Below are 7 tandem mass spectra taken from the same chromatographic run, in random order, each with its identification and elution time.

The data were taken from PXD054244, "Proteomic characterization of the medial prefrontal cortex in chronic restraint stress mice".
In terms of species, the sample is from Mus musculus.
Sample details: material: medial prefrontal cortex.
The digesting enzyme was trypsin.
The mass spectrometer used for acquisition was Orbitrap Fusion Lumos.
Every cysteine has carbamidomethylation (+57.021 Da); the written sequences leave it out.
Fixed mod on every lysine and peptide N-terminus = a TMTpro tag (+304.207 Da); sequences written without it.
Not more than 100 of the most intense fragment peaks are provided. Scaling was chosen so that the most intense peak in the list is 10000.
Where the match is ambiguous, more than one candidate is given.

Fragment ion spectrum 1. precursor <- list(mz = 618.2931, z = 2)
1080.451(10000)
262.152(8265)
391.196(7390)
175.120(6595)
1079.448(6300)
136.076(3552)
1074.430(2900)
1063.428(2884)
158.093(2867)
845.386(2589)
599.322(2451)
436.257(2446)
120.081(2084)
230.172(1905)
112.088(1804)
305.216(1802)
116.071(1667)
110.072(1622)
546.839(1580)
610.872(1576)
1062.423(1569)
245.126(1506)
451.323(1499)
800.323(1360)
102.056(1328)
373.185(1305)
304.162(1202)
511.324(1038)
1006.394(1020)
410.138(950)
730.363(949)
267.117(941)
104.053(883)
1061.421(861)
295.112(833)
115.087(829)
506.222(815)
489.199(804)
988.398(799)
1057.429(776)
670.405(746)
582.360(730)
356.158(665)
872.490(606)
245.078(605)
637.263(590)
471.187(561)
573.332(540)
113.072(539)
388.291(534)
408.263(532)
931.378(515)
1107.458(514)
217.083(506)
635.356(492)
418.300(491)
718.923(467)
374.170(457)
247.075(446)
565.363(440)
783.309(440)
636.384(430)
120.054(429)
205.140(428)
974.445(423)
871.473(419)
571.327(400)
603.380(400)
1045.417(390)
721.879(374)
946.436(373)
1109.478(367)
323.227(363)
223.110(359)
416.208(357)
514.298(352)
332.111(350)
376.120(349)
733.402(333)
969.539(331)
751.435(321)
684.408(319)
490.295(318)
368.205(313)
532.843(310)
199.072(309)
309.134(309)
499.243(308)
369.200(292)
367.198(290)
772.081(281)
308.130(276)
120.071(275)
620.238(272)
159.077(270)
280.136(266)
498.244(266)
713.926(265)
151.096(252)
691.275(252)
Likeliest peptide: MYMDESR, very high, 99%
Explained peaks:
mz,ion
175.120,y1
262.152,y2
391.196,y3
506.222,y4
637.263,y5
800.323,y6
436.257,b1
599.322,b2
730.363,b3
845.386,b4
158.093,y1-NH3
245.126,y2-NH3
373.185,y3-H2O
374.170,y3-NH3
489.199,y4-NH3
620.238,y5-NH3
783.309,y6-NH3
408.263,a1
571.327,a2
332.111,int. DES
376.120,int. MDE
410.138,int. YMD
102.056,imm. E
104.053,imm. M
112.088,imm. R-NH3
136.076,imm. Y
305.216,intact tag
Elution time: 28.4 minutes

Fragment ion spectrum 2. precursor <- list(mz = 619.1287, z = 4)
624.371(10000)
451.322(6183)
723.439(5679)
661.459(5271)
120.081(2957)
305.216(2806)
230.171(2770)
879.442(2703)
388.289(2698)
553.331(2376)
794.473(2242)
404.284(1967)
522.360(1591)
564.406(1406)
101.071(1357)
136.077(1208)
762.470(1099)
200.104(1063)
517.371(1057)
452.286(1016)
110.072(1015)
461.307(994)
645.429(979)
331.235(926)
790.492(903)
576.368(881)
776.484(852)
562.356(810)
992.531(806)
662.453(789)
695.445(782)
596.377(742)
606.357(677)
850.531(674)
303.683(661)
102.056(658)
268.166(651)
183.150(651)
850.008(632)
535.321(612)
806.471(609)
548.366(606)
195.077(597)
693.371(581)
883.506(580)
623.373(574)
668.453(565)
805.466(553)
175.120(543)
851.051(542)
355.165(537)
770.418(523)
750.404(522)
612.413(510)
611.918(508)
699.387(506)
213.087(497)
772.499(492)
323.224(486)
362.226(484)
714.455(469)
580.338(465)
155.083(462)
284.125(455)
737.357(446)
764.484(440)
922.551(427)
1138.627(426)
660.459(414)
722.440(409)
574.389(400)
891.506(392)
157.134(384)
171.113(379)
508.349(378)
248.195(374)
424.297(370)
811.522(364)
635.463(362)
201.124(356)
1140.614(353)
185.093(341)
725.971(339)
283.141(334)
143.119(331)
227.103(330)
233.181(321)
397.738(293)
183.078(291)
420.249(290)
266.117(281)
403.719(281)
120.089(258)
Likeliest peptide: FTAVAQTDLKEPLK, very high, 99%
Explained peaks:
mz,ion
451.322,y1
564.406,y2
661.459,y3
331.235,y3++
790.492,y4
668.453,y6++
725.971,y7++
776.484,y8++
452.286,b1
553.331,b2
624.371,b3
723.439,b4
794.473,b5
1138.627,b8
772.499,y4-H2O
535.321,b2-H2O
606.357,b3-H2O
596.377,a3
695.445,a4
143.119,int. AV-CO
171.113,int. AV
200.104,int. AQ
227.103,int. EP
562.356,int. KE
762.470,int. TDLK
101.071,imm. Q
102.056,imm. E
120.081,imm. F
305.216,intact tag
Another precursor seems to contribute: VDSSGEIVELAK, 3+, precursor 619.03. Ions: y2 522.360, b5 750.404, y4 764.484, b6 879.442, b7 992.531
Elution time: 41.4 minutes

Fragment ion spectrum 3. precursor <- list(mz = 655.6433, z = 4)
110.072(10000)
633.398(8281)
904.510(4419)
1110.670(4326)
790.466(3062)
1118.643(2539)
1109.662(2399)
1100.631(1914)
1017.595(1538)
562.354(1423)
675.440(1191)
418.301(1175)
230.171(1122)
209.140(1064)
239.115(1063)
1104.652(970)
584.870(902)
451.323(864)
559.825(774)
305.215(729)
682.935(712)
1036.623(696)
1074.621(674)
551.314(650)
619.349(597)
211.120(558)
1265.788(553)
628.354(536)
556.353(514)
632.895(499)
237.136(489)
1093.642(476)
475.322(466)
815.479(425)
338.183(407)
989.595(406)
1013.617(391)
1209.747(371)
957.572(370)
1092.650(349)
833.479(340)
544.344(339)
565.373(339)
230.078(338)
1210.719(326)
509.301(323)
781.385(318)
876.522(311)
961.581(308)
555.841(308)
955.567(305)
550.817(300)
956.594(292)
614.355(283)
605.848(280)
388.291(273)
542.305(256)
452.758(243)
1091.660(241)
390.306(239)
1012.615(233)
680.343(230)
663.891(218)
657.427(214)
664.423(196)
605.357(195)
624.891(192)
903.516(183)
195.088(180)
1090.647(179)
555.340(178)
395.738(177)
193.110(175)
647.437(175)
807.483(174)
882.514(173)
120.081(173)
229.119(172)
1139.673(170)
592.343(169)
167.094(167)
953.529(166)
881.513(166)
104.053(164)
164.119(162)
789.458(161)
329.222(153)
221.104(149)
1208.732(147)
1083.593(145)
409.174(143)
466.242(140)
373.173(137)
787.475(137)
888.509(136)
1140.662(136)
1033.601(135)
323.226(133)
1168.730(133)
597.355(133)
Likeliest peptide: IGSLDNITHVPGGGNKK, very high, 99%
Explained peaks:
mz,ion
451.323,y1
1168.730,y6
584.870,y6++
1265.788,y7
633.398,y7++
682.935,y8++
418.301,b1
475.322,b2
562.354,b3
675.440,b4
790.466,b5
904.510,b6
1017.595,b7
1118.643,b8
628.354,b9++
544.344,b3-H2O
657.427,b4-H2O
1100.631,b8-H2O
619.349,b9-H2O++
390.306,a1
989.595,a7
1090.647,a8
209.140,int. HV-CO
211.120,int. TH-CO
221.104,int. TH-H2O
229.119,int. LD
230.078,int. DN
237.136,int. HV
239.115,int. TH
338.183,int. THV
373.173,int. GSLD
466.242,int. NITH
110.072,imm. H
305.215,intact tag
1091.660,a8 isotope
Elution time: 34.6 minutes

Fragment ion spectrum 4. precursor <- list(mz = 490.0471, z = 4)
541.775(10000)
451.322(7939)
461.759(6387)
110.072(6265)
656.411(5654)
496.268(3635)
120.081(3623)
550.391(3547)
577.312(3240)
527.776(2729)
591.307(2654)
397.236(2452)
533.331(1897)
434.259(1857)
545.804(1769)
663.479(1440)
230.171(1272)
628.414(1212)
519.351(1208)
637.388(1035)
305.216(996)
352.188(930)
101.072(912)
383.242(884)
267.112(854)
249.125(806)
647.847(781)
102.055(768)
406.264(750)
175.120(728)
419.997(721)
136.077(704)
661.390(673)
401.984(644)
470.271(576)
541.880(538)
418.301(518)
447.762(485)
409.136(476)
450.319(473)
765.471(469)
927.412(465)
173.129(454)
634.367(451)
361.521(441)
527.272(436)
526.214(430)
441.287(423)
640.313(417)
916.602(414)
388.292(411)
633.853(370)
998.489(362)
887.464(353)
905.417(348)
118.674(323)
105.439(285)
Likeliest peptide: TLHHECVILVK, very high, 99%
Explained peaks:
mz,ion
451.322,y1
550.391,y2
663.479,y3
406.264,b1
519.351,b2
656.411,b3
397.236,b4++
461.759,b5++
541.775,b6++
361.521,b6+++
591.307,b7++
647.847,b8++
628.414,a3
267.112,int. HE
526.214,int. HECV
102.055,imm. E
110.072,imm. H
305.216,intact tag
Elution time: 28.9 minutes

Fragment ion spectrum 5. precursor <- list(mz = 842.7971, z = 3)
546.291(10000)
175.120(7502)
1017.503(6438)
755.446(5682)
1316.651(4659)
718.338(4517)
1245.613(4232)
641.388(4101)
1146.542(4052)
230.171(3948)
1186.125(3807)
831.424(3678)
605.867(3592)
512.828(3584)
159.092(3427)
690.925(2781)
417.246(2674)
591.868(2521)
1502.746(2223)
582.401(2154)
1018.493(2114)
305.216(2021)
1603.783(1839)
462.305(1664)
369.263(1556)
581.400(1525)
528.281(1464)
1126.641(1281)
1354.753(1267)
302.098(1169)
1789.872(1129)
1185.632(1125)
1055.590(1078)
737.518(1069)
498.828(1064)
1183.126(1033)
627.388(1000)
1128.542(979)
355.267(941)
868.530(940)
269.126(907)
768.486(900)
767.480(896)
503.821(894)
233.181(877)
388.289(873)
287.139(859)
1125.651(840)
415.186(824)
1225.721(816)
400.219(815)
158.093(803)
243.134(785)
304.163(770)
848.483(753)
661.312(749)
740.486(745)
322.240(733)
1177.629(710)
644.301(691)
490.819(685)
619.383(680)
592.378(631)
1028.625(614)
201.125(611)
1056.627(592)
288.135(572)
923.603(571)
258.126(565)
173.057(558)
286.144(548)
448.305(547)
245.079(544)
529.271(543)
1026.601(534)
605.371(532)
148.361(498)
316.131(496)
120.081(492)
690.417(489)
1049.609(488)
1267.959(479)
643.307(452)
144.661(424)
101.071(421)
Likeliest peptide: KWTWAVEWLGDELER, very high, 99%
Explained peaks:
mz,ion
175.120,y1
304.163,y2
417.246,y3
546.291,y4
661.312,y5
718.338,y6
831.424,y7
1017.503,y8
1146.542,y9
1245.613,y10
1316.651,y11
1502.746,y12
1603.783,y13
1789.872,y14
737.518,b1
369.263,b1++
923.603,b2
462.305,b2++
512.828,b3++
605.867,b4++
641.388,b5++
690.925,b6++
755.446,b7++
848.483,b8++
158.093,y1-NH3
287.139,y2-NH3
400.219,y3-NH3
528.281,y4-H2O
529.271,y4-NH3
643.307,y5-H2O
644.301,y5-NH3
1128.542,y9-H2O
503.821,b3-H2O++
173.057,int. GD
243.134,int. EL
245.079,int. DE
258.126,int. WA
288.135,int. WT
302.098,int. GDE
316.131,int. EW
415.186,int. LGDE
159.092,imm. W
305.216,intact tag
Elution time: 58.9 minutes

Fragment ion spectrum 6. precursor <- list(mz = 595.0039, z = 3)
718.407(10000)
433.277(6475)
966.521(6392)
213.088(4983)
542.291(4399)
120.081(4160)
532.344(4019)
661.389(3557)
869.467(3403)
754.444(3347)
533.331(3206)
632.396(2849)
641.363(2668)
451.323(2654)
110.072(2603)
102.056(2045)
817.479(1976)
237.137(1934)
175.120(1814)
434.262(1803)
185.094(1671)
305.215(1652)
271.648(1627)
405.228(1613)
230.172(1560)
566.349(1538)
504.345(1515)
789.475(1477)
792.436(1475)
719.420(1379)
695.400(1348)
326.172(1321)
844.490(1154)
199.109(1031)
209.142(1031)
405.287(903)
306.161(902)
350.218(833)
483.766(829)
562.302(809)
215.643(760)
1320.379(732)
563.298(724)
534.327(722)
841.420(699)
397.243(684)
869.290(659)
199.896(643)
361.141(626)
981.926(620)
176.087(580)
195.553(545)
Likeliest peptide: QVEGVPDLVHVMR, very high, 99%
Explained peaks:
mz,ion
175.120,y1
306.161,y2
405.228,y3
542.291,y4
271.648,y4++
641.363,y5
754.444,y6
869.467,y7
966.521,y8
483.766,y8++
433.277,b1
532.344,b2
661.389,b3
718.407,b4
817.479,b5
504.345,a2
185.094,int. PD-CO
209.142,int. VH-CO
213.088,int. PD
237.137,int. VH
326.172,int. PDL
350.218,int. LVH
562.302,int. PDLVH
102.056,imm. E
110.072,imm. H
305.215,intact tag
Elution time: 40.1 minutes

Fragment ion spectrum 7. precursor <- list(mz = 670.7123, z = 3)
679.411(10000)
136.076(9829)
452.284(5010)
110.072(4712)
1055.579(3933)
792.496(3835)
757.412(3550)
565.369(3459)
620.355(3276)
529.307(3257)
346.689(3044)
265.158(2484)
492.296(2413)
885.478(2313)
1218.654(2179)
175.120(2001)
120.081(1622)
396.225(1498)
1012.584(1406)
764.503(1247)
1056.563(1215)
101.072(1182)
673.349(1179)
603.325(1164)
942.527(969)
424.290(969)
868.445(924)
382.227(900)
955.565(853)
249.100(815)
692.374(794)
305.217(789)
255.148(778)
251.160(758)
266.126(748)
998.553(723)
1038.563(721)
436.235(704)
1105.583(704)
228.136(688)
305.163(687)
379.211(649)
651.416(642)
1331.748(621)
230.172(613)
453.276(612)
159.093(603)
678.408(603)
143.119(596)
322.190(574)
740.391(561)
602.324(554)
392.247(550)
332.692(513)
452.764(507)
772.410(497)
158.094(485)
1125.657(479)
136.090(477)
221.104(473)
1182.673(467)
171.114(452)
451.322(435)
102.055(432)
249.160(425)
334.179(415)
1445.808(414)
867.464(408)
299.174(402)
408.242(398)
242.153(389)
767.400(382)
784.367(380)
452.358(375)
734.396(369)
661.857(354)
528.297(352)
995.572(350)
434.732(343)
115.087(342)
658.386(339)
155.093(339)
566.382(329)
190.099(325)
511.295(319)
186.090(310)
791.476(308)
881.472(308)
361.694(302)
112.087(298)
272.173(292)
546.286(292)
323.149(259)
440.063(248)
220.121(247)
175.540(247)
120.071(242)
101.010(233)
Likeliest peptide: FINLYGLQHQGIFR, high, 90%
Explained peaks:
mz,ion
175.120,y1
322.190,y2
492.296,y4
620.355,y5
757.412,y6
379.211,y6++
885.478,y7
998.553,y8
1055.579,y9
528.297,y9++
1218.654,y10
1331.748,y11
452.284,b1
565.369,b2
679.411,b3
792.496,b4
955.565,b5
1012.584,b6
1125.657,b7
158.094,y1-NH3
305.163,y2-NH3
603.325,y5-NH3
740.391,y6-NH3
868.445,y7-NH3
434.732,y7-NH3++
1038.563,y9-NH3
995.572,b6-NH3
424.290,a1
651.416,a3
764.503,a4
143.119,int. GL-CO
171.114,int. GL
186.090,int. QG
228.136,int. IN
242.153,int. LQ
266.126,int. QH
299.174,int. GLQ
323.149,int. HQG
334.179,int. LYG
436.235,int. GLQH
101.072,imm. Q
110.072,imm. H
112.087,imm. R-NH3
120.081,imm. F
136.076,imm. Y
305.217,intact tag
Elution time: 50.2 minutes